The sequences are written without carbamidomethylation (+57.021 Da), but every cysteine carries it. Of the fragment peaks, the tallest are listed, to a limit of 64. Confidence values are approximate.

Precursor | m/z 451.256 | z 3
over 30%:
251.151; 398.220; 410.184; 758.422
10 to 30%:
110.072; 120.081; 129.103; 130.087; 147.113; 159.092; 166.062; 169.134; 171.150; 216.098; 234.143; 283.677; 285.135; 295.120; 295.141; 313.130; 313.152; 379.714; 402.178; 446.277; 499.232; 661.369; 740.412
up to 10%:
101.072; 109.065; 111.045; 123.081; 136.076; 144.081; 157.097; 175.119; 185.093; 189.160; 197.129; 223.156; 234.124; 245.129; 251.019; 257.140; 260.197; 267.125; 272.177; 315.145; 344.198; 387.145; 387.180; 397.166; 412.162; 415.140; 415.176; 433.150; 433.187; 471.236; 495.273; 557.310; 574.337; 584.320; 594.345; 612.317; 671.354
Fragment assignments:
  101.072 Q immonium
  110.072 H immonium
  120.081 F immonium
  129.103 y1-H2O
  130.087 y1-NH3
  147.113 y1
  157.097 int(PS-CO)
  159.092 W immonium
  169.134 int(PV-CO)
  185.093 int(PS)
  197.129 int(PV)
  216.098 int(SQ)
  223.156 a2
  245.129 int(FP)
  251.151 b2
  257.140 int(HF-CO)
  260.197 y2
  285.135 int(HF)
  295.141 int(PSQ-H2O)
  313.152 int(PSQ)
  315.145 int(QW)
  344.198 int(FPV)
  379.714 y6^2
  398.220 b3
  402.178 int(SQW)
  446.277 y3
  495.273 b4
  499.232 int(PSQW)
  557.310 y4-NH3
  574.337 y4
  594.345 b5
  612.317 int(PSQWI)
  661.369 y5
  740.412 y6-H2O
  758.422 y6
Call: IHFPVPSQWIK
ID confidence: 99%
Molecular formula: C67H98N16O14
Monoisotopic mass: 1350.7448 Da
Neutral mass: 1350.746 Da

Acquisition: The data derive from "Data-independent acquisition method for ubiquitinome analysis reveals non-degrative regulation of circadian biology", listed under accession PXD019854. Organism(s): Homo sapiens. Sample details: strain: U2OS; material: cells; treatment: MG132 (proteasome inhibitor); dose: 10 µM; time: 4 h; medium: DMEM with 10% fetal bovine serum; extract: diGly (K-ε-GG) antibody enrichment; fraction: pool P1. The sample was digested using trypsin. Instrument = Q Exactive; fragmentation = HCD.